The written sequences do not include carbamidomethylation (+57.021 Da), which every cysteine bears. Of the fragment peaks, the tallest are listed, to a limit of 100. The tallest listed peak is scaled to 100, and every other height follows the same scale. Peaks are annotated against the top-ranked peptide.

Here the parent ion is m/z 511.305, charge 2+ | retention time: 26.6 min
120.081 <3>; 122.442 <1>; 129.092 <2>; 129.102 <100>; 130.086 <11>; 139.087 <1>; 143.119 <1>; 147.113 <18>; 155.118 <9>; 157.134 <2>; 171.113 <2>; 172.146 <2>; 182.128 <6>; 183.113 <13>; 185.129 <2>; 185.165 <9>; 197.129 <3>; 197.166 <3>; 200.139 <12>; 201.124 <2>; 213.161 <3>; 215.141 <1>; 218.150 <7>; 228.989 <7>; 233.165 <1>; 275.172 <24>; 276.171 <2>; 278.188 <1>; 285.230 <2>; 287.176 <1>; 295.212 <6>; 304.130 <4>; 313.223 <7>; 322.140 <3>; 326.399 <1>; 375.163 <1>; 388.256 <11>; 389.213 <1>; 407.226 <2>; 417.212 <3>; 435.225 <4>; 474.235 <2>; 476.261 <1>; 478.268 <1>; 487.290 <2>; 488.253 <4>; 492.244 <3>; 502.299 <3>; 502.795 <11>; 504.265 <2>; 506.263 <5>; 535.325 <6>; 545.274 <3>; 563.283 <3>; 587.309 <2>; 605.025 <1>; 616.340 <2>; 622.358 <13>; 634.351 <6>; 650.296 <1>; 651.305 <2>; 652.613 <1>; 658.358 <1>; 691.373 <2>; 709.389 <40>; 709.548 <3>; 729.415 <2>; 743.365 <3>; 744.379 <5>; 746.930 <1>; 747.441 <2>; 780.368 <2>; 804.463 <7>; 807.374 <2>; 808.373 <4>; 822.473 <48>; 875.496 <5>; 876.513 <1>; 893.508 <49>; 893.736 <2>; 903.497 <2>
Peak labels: 147.11 y1, 218.15 y2, 275.17 y3, 388.26 y4, 535.33 y5, 622.36 y6, 709.39 y7, 822.47 y8, 893.51 y9, 200.14 b2, 313.22 b3, 487.29 b5, 634.35 b6, 747.44 b7, 804.46 b8, 875.50 b9, 129.10 y1-H2O, 130.09 y1-NH3, 201.12 y2-NH3, 691.37 y7-H2O, 182.13 b2-H2O, 183.11 b2-NH3, 295.21 b3-H2O, 616.34 b6-H2O, 172.15 a2, 285.23 a3, 502.30 precursor-H2O²⁺, 502.80 precursor-NH3²⁺, 143.12 int IG-CO, 157.13 int AI-CO, 171.11 int IG, 185.13 int AI, 304.13 int SSF-H2O, 322.14 int SSF, 435.23 int ISSF, 120.08 imm(F)
Best match: KAISSFIGAK (confident, 99%)
Bonds covered: 9 of 9
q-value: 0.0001

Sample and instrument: The sample: organism: Metallosphaera javensis; material: whole cells; treatment: none (host monoculture). Protease for the digest: trypsin. Peptides were fragmented with HCD and the spectra were recorded on Orbitrap Exploris 480.